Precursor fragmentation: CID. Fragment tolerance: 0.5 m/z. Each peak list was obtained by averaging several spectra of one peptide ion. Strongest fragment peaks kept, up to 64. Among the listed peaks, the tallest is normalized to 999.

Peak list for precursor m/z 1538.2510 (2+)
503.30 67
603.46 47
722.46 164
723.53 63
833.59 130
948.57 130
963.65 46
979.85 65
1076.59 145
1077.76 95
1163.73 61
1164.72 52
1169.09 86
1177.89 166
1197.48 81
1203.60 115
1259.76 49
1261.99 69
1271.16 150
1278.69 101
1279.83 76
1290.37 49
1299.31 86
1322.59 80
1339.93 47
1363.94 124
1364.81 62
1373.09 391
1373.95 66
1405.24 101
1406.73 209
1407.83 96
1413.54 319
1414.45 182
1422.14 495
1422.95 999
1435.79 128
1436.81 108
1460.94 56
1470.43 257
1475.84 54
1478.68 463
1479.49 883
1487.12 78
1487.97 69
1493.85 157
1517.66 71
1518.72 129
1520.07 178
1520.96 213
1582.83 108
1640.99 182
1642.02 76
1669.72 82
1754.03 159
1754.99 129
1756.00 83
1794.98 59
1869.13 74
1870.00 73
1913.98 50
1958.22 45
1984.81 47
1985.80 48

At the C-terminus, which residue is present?
Threonine [T].

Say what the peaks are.
503.30 -> b2 | 722.46 -> y7 | 723.53 -> y7 iso1 | 833.59 -> b6 | 948.57 -> b7 | 963.65 -> y9 | 1076.59 -> b8 | 1077.76 -> b8 iso1 | 1163.73 -> b9 | 1164.72 -> b9 iso1 | 1278.69 -> b10 | 1279.83 -> b10 iso1 | 1322.59 -> y12 | 1406.73 -> b11 | 1407.83 -> b11 iso1 | 1435.79 -> y13 | 1436.81 -> y13 iso1 | 1475.84 -> b12-H2O | 1493.85 -> b12 | 1582.83 -> y14 | 1640.99 -> b13 | 1642.02 -> b13 iso1 | 1754.03 -> b14 | 1754.99 -> b14 iso1 | 1869.13 -> b15 | 1870.00 -> b15 iso1

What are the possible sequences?
(+304.21)-VVSGSVDQSDQSFLDDEQIGEGFVLT, probability 0.99